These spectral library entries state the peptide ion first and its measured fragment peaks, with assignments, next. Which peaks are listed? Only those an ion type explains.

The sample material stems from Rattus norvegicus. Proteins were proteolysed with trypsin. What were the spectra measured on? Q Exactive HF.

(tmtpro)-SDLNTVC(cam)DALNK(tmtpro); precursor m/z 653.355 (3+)
  276.065  28 = int. C(cam)D
  305.215  16 = whole tag
  347.102  27 = int. C(cam)DA
  375.133  6 = int. VC(cam)D
  451.320  41 = y1
  507.274  37 = b2
  548.337  12 = y2-NH3
  565.363  92 = y2
  620.358  49 = b3
  661.420  5 = y3-NH3
  678.447  37 = y3
  734.401  73 = b4
  749.485  16 = y4
  807.454  12 = a5
  817.438  100 = b5-H2O
  835.448  100 = b5
  864.511  14 = y5
  906.522  7 = a6
  916.503  21 = b6-H2O
  934.517  39 = b6
  1007.517  5 = y6-NH3
  1024.543  25 = y6
  1209.576  8 = b8
  1280.614  5 = b9
Probability correct: 0.99

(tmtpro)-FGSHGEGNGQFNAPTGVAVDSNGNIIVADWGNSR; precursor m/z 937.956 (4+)
  327.203  5 = int. GVAV
  426.235  5 = int. PTGVA
  433.215  7 = y4
  619.295  36 = y5
  733.396  9 = b4
  734.322  14 = y6
  805.361  32 = y7
  919.459  8 = b6
  1016.993  10 = b18++
  1017.509  57 = y9
  1090.523  9 = b8
  1130.596  11 = y10
  1147.544  10 = b9
  1244.639  4 = y11
  1247.608  7 = a10
  1275.604  32 = b10
  1301.669  6 = y12
  1394.678  6 = a11
  1422.672  22 = b11
  1508.721  6 = y30++
  1519.695  11 = b12-NH3
  1536.715  56 = b12
  1579.756  6 = a13
  1590.729  17 = b13-NH3
  1607.752  100 = b13
  1617.762  5 = y15
  1844.856  16 = b16-H2O
  1862.874  23 = b16
  1933.947  7 = a17
  1944.920  6 = b17-NH3
  1961.942  22 = b17
  2015.956  6 = b18-NH3
  2132.051  6 = b19
Probability correct: 0.99

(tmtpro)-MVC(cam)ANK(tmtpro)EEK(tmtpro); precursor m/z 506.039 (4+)
  305.215  65 = whole tag
  408.265  20 = a1
  436.255  88 = b1
  451.320  45 = y1
  535.324  100 = b2
  562.352  18 = y2-H2O
  648.364  68 = b6-NH3++
  695.354  39 = b3
  709.406  23 = y3
  766.391  18 = b4
  1141.707  17 = y4
  1238.727  14 = y5-NH3
  1255.749  14 = y5
  1312.737  16 = b6
Probability correct: 0.99

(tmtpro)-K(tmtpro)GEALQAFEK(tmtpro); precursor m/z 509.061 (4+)
  120.081  63 = immonium F
  305.214  7 = whole tag
  451.320  38 = y1
  562.351  12 = y2-H2O
  580.362  40 = y2
  727.431  20 = y3
  737.516  7 = b1
  798.468  10 = y4
  923.580  40 = b3
  966.622  13 = a4
  994.617  100 = b4
  1079.707  17 = a5
  1107.701  77 = b5
  1207.766  13 = a6
  1235.760  62 = b6
  1278.802  4 = a7
  1289.771  4 = b7-NH3
  1306.797  27 = b7
Probability correct: 0.99